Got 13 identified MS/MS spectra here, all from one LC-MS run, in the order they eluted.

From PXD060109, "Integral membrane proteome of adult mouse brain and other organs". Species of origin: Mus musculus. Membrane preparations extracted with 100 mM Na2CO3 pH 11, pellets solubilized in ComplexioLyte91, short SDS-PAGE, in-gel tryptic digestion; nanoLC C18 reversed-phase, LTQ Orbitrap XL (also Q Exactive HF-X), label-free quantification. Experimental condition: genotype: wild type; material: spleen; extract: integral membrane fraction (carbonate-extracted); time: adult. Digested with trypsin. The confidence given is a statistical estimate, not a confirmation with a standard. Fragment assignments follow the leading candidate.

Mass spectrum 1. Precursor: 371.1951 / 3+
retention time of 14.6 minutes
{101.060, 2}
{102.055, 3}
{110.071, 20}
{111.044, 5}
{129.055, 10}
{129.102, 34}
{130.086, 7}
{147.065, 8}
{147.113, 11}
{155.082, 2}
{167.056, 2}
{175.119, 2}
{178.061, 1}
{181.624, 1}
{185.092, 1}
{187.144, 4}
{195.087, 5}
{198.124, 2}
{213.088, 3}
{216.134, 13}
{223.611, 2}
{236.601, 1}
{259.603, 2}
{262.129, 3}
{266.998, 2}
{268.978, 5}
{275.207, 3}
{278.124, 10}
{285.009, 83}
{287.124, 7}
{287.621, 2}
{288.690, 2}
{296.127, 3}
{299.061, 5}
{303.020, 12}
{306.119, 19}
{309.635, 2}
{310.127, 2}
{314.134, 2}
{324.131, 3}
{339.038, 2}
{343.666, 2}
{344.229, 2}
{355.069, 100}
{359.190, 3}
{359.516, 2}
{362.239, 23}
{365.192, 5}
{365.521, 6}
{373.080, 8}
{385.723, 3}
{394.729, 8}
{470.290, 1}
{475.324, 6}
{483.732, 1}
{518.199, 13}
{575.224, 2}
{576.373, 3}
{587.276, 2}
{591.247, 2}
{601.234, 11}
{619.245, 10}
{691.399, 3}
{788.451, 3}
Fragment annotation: a1 = 102.055; H immonium = 110.071; y1-H2O = 129.102; y1-NH3 = 130.086; y1 = 147.113; y3++ = 181.624; b5-H2O++ = 259.603; y2 = 275.207; y5++ = 288.690; internal-PDT-H2O = 296.127; b3-H2O = 306.119; b6-H2O++ = 310.127; internal-PDT = 314.134; b3 = 324.131; y3-H2O = 344.229; y3 = 362.239; precursor-H2O+++ = 365.192; precursor-NH3+++ = 365.521; y7-H2O++ = 385.723; y7++ = 394.729; y4 = 475.324; b5-H2O = 518.199; y5 = 576.373; b6-H2O = 619.245; y6 = 691.399; y7 = 788.451
Leading candidate: EGHPDTLSKK (99%)
Modifications: none | Order not fixed by the main ion series: E1-H3

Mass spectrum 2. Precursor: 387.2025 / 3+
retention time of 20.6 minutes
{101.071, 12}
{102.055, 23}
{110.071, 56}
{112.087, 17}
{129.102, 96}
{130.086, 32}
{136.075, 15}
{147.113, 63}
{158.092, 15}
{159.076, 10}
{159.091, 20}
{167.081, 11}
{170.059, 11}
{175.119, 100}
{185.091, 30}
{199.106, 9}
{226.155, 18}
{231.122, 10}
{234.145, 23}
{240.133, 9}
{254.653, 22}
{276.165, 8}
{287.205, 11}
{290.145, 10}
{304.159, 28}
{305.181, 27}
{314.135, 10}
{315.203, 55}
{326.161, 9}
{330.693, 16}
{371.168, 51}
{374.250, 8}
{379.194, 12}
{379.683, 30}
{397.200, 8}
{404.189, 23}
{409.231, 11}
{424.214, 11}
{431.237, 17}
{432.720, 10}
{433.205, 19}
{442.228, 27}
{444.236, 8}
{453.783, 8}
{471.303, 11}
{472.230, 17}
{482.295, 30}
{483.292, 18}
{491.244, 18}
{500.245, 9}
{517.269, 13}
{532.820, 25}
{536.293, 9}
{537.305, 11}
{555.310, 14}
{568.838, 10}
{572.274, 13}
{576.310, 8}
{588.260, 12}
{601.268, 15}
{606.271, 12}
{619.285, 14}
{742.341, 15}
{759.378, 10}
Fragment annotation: E immonium = 102.055; y1-H2O = 129.102; y1-NH3 = 130.086; y1 = 147.113; b2 = 226.155; y2 = 234.145; y3 = 305.181; y8++ = 424.214; b4 = 442.228; y5 = 491.244; b5-H2O = 537.305; b5 = 555.310; y6-NH3 = 588.260
Leading candidate: KPSELNGEASK (99%)
Modifications: none | Order not fixed by the main ion series: K1-P2, G7-E8

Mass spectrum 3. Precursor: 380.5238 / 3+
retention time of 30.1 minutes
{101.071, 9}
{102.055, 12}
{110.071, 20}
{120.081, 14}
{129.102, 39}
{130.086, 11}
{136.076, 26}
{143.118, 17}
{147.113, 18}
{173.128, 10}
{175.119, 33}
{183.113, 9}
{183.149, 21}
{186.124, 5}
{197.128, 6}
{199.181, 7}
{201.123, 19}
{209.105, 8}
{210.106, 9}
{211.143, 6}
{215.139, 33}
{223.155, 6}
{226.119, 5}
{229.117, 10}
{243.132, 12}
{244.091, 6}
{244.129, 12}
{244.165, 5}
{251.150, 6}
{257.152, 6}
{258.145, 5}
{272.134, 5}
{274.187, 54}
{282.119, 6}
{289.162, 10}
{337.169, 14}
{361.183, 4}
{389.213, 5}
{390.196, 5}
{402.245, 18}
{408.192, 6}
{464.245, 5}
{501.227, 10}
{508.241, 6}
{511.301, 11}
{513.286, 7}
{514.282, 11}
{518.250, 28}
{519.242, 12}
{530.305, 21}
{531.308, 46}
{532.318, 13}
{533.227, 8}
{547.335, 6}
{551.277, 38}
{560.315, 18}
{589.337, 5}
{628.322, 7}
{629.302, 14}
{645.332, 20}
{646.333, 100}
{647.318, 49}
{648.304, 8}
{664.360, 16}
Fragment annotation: E immonium = 102.055; y1-H2O = 129.102; y1-NH3 = 130.086; Y immonium = 136.076; y1 = 147.113; b2-H2O = 226.119; b2 = 244.129; y2-H2O = 258.145; y3 = 390.196; y4-H2O = 501.227; b4 = 508.241; y4 = 519.242
Leading candidate: KDTYLENEK (90%)
Modifications: none | Order not fixed by the main ion series: K1-D2, T3-Y4, N7-E8

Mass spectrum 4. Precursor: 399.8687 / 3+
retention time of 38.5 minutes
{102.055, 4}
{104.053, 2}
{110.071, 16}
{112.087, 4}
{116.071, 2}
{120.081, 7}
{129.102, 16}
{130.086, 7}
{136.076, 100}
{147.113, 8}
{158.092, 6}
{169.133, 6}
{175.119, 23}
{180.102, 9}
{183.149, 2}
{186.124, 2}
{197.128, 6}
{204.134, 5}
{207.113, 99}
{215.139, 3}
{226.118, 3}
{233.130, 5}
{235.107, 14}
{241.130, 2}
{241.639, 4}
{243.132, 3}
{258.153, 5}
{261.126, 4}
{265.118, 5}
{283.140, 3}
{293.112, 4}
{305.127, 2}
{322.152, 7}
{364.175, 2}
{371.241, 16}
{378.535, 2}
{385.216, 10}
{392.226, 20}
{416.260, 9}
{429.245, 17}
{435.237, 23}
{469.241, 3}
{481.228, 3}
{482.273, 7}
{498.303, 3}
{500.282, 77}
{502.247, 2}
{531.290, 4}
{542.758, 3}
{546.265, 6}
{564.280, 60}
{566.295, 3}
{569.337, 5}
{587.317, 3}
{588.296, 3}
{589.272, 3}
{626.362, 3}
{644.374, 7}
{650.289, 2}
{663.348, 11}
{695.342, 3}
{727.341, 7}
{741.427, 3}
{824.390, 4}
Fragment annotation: E immonium = 102.055; M immonium = 104.053; H immonium = 110.071; y1-H2O = 129.102; y1-NH3 = 130.086; y1 = 147.113; y2-H2O = 186.124; b2-CH4SO = 197.128; y2 = 204.134; a2 = 233.130; b2 = 261.126; precursor-CH4SO+++ = 378.535; y4 = 429.245; y8++ = 469.241; y9++ = 542.758; y6 = 695.342; y7 = 824.390
Leading candidate: IM(+15.99)LEEHPQGK (90%)
Modifications: oxidation on M2 | Order not fixed by the main ion series: E5-H6, P7-Q8

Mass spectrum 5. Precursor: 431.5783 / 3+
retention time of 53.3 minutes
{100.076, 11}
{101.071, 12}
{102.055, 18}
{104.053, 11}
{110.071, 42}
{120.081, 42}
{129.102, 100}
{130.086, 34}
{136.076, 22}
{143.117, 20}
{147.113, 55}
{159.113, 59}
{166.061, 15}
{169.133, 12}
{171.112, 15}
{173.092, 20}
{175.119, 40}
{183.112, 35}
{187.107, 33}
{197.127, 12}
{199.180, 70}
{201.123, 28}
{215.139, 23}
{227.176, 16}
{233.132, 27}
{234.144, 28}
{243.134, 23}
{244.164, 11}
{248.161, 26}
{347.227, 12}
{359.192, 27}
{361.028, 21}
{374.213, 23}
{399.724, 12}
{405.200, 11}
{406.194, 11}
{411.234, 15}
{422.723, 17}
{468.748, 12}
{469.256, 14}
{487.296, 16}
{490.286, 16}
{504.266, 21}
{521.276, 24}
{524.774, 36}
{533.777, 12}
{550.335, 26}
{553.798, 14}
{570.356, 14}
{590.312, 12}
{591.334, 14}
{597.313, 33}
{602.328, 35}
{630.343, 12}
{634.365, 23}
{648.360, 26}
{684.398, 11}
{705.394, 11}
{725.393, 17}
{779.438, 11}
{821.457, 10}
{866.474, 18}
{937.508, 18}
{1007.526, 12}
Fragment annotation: Q immonium = 101.071; E immonium = 102.055; F immonium = 120.081; y1-H2O = 129.102; y1-NH3 = 130.086; y1 = 147.113; a2 = 199.180; b2 = 227.176; y8++ = 469.256; y9-H2O++ = 524.774; y9++ = 533.777; y4 = 550.335; y10++ = 590.312; b6-H2O = 597.313; b7-H2O = 725.393; y6 = 779.438; y7 = 866.474; y8 = 937.508
Leading candidate: LLEASTQFQKK (99%)
Modifications: none | Order not fixed by the main ion series: T6-Q7, F8-K10

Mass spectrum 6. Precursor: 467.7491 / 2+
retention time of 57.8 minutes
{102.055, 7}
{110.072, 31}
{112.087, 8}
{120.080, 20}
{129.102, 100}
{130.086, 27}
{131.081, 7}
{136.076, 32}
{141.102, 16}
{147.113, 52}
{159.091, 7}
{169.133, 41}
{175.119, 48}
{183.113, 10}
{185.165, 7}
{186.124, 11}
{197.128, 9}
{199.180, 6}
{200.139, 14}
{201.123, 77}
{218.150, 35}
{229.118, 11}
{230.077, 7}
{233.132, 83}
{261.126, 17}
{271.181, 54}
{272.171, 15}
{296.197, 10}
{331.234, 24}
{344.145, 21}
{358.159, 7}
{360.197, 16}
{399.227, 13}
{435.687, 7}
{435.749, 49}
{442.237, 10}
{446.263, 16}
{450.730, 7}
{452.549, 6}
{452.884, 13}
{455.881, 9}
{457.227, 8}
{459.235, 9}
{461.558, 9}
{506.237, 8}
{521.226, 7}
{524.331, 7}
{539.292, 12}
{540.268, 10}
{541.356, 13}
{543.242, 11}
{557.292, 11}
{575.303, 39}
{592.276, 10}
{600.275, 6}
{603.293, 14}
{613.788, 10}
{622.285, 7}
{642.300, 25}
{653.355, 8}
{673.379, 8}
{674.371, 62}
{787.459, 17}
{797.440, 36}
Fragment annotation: E immonium = 102.055; y1-H2O = 129.102; y1-NH3 = 130.086; y1 = 147.113; b2-CH4SO = 197.128; y2-H2O = 200.139; y2-NH3 = 201.123; y2 = 218.150; a2 = 233.132; b2 = 261.126; b3-CH4SO = 296.197; y3 = 331.234; internal-VED = 344.145; internal-EDI = 358.159; b3 = 360.197; precursor-CH4SO++ = 435.749; y4 = 446.263; internal-LVED = 457.227; precursor-NH3++ = 459.235; b5-CH4SO = 540.268; y5-H2O = 557.292; y5 = 575.303; y6 = 674.371; y7 = 787.459
Leading candidate: M(+15.99)LVEDIAK (99%)
Modifications: oxidation on M1 | Order not fixed by the main ion series: none

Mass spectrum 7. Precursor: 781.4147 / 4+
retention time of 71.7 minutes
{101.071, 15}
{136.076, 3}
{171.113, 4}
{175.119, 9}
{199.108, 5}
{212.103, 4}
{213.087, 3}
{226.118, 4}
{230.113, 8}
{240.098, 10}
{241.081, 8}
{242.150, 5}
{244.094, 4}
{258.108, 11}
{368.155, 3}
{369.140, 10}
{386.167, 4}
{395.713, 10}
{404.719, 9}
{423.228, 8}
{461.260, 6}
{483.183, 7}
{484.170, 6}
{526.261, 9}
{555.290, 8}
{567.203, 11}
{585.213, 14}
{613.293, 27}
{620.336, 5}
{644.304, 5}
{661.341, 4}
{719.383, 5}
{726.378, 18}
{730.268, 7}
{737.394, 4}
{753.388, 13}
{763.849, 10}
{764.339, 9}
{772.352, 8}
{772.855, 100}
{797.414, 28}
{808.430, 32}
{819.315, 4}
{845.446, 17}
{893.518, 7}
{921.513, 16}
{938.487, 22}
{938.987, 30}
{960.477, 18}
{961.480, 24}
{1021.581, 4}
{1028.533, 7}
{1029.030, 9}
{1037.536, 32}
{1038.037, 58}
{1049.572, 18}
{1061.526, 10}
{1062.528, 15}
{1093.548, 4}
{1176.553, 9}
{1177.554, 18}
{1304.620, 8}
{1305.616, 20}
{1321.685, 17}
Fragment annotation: Q immonium = 101.071; y1 = 175.119; internal-ASA-H2O = 212.103; internal-ASA = 230.113; b8-H2O++ = 395.713; b8++ = 404.719; y8++ = 423.228; b9++ = 461.260; y11-H2O++ = 555.290; y6 = 620.336; y13++ = 661.341; b7-H2O = 719.383; b7 = 737.394; b8 = 808.430; y8 = 845.446; a9 = 893.518; b9 = 921.513; y18++ = 938.487; y18++ M+1 = 938.987; a10 = 1021.581; y20-H2O++ = 1028.533; y20-NH3++ = 1029.030; y20++ = 1037.536; y20++ M+1 = 1038.037; b10 = 1049.572; y13 = 1321.685
Leading candidate: RPPEVASAIQPTPVSRDPPGPQPQASSSIR (90%)
Modifications: none | Order not fixed by the main ion series: R1-S7, P11-T12, P13-D17, P18-Q22, P23-Q24, A25-I29
Looks chimeric with: QEQDTYALSSYTR, 2+, precursor 781.36. Ions: b2 = 258.108; b3 = 386.167; y4 = 526.261; y5 = 613.293; y6 = 726.378; y7 = 797.414; y8 = 960.477; y9 = 1061.526; y10 = 1176.553

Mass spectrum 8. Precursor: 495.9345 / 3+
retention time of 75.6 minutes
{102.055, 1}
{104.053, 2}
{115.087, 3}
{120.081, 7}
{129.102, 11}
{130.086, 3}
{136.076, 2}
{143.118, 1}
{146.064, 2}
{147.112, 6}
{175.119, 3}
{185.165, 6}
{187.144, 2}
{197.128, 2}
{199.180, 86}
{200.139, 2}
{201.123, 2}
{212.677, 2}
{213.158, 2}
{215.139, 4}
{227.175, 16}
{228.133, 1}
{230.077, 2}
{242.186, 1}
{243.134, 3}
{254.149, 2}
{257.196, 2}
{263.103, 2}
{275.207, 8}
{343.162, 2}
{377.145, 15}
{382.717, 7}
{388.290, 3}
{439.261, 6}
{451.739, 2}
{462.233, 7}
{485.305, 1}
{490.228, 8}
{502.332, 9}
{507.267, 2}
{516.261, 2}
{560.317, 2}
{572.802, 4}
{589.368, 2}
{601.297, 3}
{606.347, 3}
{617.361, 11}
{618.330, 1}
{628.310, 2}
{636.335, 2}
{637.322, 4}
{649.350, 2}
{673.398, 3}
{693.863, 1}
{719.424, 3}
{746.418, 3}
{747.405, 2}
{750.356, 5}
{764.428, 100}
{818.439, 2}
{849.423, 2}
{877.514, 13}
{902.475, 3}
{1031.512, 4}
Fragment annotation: E immonium = 102.055; y1 = 175.119; a2 = 185.165; b2 = 213.158; y7++ = 451.739; y8++ = 516.261; y4 = 560.317; y9++ = 572.802; y10++ = 637.322; y5 = 673.398; y11++ = 693.863; y7 = 902.475; y8 = 1031.512
Leading candidate: VLELENDLQKER (90%)
Modifications: none | Order not fixed by the main ion series: N6-D7, Q9-E11

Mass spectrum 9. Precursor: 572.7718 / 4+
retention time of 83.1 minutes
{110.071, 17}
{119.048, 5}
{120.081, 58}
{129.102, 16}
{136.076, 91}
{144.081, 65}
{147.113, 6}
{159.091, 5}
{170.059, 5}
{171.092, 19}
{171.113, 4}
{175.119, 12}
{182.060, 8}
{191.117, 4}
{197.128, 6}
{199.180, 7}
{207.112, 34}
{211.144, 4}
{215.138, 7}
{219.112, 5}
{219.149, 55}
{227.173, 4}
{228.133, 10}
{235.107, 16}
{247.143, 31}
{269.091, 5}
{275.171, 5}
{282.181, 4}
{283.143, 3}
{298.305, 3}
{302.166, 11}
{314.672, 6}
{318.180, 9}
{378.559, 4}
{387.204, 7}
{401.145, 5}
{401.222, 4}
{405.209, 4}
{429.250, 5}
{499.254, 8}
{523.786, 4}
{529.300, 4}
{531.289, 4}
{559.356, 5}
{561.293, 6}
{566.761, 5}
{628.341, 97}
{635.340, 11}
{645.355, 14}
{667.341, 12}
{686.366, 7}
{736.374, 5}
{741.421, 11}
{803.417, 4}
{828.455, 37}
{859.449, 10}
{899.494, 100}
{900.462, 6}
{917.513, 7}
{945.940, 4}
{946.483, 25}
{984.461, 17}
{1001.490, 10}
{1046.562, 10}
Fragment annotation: H immonium = 110.071; F immonium = 120.081; Y immonium = 136.076; y1 = 175.119; a2 = 207.112; b2 = 235.107; y5 = 559.356; y12-CH4SO++ = 635.340; y12++ = 667.341; y17++ = 945.940
Leading candidate: YAYDSAFHPDTGEKM(+15.99)TLIGR (90%)
Modifications: oxidation on M15 | Order not fixed by the main ion series: Y1-A2, D4-H8, P9-M15, T16-G19
Looks chimeric with: VFASLPQVER, 2+, precursor 573.32. Ions: b2 = 247.143; b3 = 318.180; b4 = 405.209; y4 = 531.289; y5 = 628.341; y6 = 741.421; y7 = 828.455; y8 = 899.494; y9 = 1046.562

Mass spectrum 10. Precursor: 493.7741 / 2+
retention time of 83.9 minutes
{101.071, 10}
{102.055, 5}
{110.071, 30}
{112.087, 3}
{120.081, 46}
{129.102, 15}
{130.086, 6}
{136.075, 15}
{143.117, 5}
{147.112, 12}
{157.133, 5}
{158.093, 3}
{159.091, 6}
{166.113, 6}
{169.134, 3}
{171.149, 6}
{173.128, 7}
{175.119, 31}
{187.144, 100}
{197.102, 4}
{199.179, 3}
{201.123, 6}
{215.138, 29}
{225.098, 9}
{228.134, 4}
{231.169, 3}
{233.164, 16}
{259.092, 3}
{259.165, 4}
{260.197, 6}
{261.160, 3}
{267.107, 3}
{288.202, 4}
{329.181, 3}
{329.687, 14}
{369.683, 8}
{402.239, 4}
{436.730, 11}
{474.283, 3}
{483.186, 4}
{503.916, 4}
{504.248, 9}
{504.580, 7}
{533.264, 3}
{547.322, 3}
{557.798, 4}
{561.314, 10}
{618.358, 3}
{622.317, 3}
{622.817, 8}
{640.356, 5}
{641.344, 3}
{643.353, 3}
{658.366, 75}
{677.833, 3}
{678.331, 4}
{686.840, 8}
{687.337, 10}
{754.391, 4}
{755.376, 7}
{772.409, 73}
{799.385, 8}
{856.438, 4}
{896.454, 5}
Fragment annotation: R-NH3 immonium = 112.087; y1-NH3 = 158.093; W immonium = 159.091; y1 = 175.119; a2 = 187.144; b2 = 215.138; internal-LN = 228.134; y2 = 288.202; b3 = 329.181; y5++ = 329.687; y3 = 474.283; y4 = 561.314; y5-H2O = 640.356; y5-NH3 = 641.344; y5 = 658.366; y6-H2O = 754.391; y6-NH3 = 755.376; y6 = 772.409
Leading candidate: TLNPSWLR (99%)
Modifications: none | Order not fixed by the main ion series: T1-L2

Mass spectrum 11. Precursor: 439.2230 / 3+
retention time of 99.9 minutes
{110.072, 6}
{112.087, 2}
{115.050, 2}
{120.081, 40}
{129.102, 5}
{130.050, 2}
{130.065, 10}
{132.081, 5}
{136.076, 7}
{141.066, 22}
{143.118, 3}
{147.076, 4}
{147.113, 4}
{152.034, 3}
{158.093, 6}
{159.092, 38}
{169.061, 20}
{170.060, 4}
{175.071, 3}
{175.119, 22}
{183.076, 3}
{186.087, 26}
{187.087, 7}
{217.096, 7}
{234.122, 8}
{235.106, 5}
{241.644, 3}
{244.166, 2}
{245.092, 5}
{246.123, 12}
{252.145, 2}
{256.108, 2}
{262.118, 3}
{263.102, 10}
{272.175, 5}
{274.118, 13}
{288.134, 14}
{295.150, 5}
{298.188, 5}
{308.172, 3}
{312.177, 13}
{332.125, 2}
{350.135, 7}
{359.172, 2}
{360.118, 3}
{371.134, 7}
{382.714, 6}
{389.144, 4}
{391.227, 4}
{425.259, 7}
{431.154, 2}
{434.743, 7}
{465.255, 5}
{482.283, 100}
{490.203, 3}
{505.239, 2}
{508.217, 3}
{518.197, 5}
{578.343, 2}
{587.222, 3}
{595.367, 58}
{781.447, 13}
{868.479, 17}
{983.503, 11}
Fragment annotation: H immonium = 110.072; R-NH3 immonium = 112.087; F immonium = 120.081; a2 = 158.093; W immonium = 159.092; b2-NH3 = 169.061; y1 = 175.119; b2 = 186.087; internal-NF-CO = 234.122; internal-FD-CO = 235.106; y4++ = 241.644; internal-SW-CO = 246.123; internal-SW-H2O = 256.108; internal-NF = 262.118; internal-FD = 263.102; internal-SW = 274.118; y2-NH3 = 295.150; y5++ = 298.188; internal-GLH = 308.172; y2 = 312.177; internal-FDS-H2O = 332.125; internal-FDS = 350.135; internal-DSW-H2O = 371.134; y6-NH3++ = 382.714; internal-DSW = 389.144; y6++ = 391.227; y3 = 425.259; b4-NH3 = 431.154; y7++ = 434.743; y4-NH3 = 465.255; y4 = 482.283; y5-NH3 = 578.343; y5 = 595.367; y6 = 781.447; y7 = 868.479; y8 = 983.503
Leading candidate: ANFDSWIGLHR (99%)
Modifications: none | Order not fixed by the main ion series: A1-N2

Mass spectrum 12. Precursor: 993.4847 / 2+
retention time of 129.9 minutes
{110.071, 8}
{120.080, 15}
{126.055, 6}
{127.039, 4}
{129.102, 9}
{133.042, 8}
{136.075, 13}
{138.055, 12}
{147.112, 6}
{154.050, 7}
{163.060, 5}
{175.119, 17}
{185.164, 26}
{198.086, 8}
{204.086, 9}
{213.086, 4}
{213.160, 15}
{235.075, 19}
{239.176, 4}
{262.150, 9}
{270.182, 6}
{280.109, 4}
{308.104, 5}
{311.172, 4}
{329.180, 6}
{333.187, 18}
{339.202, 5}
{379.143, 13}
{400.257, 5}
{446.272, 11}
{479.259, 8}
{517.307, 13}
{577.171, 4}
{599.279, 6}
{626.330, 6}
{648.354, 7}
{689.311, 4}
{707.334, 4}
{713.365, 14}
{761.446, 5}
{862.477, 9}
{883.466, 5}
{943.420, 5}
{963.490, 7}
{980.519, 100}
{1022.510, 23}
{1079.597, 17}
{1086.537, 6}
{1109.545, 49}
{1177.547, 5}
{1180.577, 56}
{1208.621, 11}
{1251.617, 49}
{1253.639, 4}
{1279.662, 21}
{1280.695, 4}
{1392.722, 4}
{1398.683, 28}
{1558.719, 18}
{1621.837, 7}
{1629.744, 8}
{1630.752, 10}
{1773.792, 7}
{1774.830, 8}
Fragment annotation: F immonium = 120.080; C(cam) immonium = 133.042; y1 = 175.119; a2 = 185.164; b2 = 213.160; y2 = 262.150; b3 = 270.182; internal-C(+57.02)F-CO = 280.109; internal-C(+57.02)F = 308.104; y3 = 333.187; b4-H2O = 339.202; internal-AC(+57.02)F = 379.143; y4 = 446.272; y5 = 517.307; y6 = 648.354; y7 = 761.446; y8 = 862.477; y9 = 1022.510; y10 = 1109.545; y11 = 1180.577; y12 = 1251.617; y13 = 1398.683; y14 = 1558.719; y15 = 1629.744; y15 M+1 = 1630.752; y17 = 1773.792
Leading candidate: LVGSAC(+57.02)FAASC(+57.02)TLMALASR (99%)
Modifications: carbamidomethylation on C6 and carbamidomethylation on C11 | Order not fixed by the main ion series: L1-V2

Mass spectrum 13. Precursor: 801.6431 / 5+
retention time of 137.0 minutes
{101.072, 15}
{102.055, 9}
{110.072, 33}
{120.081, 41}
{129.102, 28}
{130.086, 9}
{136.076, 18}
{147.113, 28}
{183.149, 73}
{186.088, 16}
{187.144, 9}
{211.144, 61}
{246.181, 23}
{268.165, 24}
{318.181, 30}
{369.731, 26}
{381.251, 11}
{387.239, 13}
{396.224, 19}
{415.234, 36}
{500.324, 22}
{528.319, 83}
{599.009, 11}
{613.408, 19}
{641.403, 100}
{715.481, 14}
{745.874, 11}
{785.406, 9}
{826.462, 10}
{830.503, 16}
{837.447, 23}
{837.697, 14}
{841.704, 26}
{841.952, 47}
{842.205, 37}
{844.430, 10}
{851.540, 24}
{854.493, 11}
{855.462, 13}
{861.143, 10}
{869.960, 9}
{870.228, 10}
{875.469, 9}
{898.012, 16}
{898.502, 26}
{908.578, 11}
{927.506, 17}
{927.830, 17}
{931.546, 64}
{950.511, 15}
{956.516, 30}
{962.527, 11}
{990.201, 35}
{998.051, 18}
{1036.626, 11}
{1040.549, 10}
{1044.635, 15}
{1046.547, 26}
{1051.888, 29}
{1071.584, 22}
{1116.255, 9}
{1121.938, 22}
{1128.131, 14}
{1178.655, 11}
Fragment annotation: Q immonium = 101.072; E immonium = 102.055; H immonium = 110.072; F immonium = 120.081; y1-H2O = 129.102; y1-NH3 = 130.086; y1 = 147.113; a2 = 183.149; internal-GQ = 186.088; b2 = 211.144; y2 = 246.181; internal-PIG = 268.165; internal-IGF = 318.181; b4 = 381.251; internal-PLGQ = 396.224; internal-PIGF = 415.234; a5 = 500.324; b5 = 528.319; y17+++ = 599.009; a6 = 613.408; b6 = 641.403; y7 = 715.481; y8 = 830.503; b8 = 851.540; y16++ = 854.493; y17++ = 898.012; y25+++ = 898.502; y26+++ = 927.506; y9 = 931.546; y27+++ = 956.516; y18++ = 962.527; y28+++ = 990.201; y19++ = 998.051; b10 = 1036.626; y10 = 1044.635; y30+++ = 1051.888; y20++ = 1071.584; y32+++ = 1121.938; y21++ = 1128.131; y22++ = 1178.655
Leading candidate: IPIGFIPLGQTSSLSHTLFAESGNKVQHITDATLAIVK (99%)
Modifications: none | Order not fixed by the main ion series: I1-P2, I3-G4, P7-L8, G9-Q10, L14-H16, G23-H28, A32-I36